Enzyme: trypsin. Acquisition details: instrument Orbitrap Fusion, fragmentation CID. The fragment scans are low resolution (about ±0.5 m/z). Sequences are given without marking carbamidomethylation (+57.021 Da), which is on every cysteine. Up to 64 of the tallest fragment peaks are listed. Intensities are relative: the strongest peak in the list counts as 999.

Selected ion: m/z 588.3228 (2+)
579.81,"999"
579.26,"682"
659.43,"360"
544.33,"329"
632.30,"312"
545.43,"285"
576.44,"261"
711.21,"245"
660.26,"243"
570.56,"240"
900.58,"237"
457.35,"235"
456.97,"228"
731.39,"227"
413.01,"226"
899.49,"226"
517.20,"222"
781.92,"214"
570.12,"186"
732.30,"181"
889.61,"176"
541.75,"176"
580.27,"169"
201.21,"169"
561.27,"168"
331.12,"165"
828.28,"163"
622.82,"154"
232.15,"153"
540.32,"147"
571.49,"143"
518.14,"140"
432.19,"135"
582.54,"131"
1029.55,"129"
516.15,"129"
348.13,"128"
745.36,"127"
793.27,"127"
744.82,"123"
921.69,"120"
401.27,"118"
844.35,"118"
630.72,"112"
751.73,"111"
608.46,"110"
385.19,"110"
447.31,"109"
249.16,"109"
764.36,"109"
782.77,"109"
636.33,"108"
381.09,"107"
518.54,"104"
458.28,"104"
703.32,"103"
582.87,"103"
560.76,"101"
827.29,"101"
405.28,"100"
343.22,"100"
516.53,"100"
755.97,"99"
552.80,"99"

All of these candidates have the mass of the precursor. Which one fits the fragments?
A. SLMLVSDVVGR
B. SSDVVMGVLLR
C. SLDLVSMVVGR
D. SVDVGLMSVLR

Select A (SLMLVSDVVGR). Matched fragment ions of the b and y series: 8 for A, 2 for B, 5 for C and 4 for D.

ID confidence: 0.99
Labelled peaks:
* 201.21 = b2
* 232.15 = y2
* 331.12 = y3
* 544.33 = b5
* 579.81 = precursor-H2O²⁺
* 632.30 = y6
* 731.39 = y7
* 844.35 = y8